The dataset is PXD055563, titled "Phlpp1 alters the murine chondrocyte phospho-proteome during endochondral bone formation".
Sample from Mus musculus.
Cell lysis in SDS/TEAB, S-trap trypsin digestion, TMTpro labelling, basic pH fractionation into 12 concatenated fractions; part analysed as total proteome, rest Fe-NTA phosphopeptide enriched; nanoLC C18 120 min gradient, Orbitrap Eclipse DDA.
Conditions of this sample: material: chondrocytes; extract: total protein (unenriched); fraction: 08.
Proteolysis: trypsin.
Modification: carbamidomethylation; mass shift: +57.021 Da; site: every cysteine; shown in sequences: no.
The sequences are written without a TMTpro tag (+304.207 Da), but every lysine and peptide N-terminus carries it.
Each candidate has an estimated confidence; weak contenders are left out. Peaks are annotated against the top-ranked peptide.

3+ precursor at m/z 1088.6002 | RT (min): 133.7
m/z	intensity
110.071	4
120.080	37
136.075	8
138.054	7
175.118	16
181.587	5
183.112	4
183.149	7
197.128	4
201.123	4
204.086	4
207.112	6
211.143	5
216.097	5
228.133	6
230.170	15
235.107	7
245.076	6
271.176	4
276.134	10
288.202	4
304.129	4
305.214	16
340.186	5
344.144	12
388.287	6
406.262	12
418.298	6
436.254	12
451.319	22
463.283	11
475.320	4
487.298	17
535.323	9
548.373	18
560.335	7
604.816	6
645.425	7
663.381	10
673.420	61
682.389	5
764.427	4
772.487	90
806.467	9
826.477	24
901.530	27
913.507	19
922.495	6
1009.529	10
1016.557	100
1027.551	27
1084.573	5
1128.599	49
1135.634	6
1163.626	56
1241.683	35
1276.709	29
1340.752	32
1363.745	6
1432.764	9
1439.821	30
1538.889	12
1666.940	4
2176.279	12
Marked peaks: 120.08 -> imm(F), 175.12 -> y1, 183.11 -> internal LS-H2O, 183.15 -> internal PL-CO, 201.12 -> internal LS, 207.11 -> internal SF-CO, 211.14 -> internal PL, 216.10 -> internal TN, 228.13 -> internal QV, 235.11 -> internal SF, 245.08 -> internal ED, 271.18 -> y2-NH3, 276.13 -> internal FQ, 288.20 -> y2, 305.21 -> tag ion, 340.19 -> internal PLE, 344.14 -> internal VED, 406.26 -> b1, 463.28 -> b2, 487.30 -> y4, 560.34 -> b3, 645.43 -> a4, 673.42 -> b4, 772.49 -> b5, 826.48 -> y7, 901.53 -> b6, 913.51 -> y8, 1016.56 -> b7, 1027.55 -> y9, 1128.60 -> y10, 1135.63 -> a8, 1163.63 -> b8, 1241.68 -> y11, 1276.71 -> b9, 1340.75 -> y12, 1363.75 -> b10, 1432.76 -> b11-H2O, 1439.82 -> y13, 1538.89 -> y14, 1666.94 -> y15
Rank 1: TGPLVEDFLSSFQVVVLTNSPLEAQLR (prob. 0.99)
Modifications: only the fixed ones; Formula: C142[13C]7H240N34[15N]2O45; Error: +0.4 ppm; Share of listed intensity explained: 81%; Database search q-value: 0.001; Protein match: Ubiquitin-like modifier-activating enzyme 1 (Uba1, Q02053); Taxon: Mus musculus; Cleavage: one end was not made by the enzyme; Residues whose order the peaks leave open: S11-F12, P21-E23, A24-Q25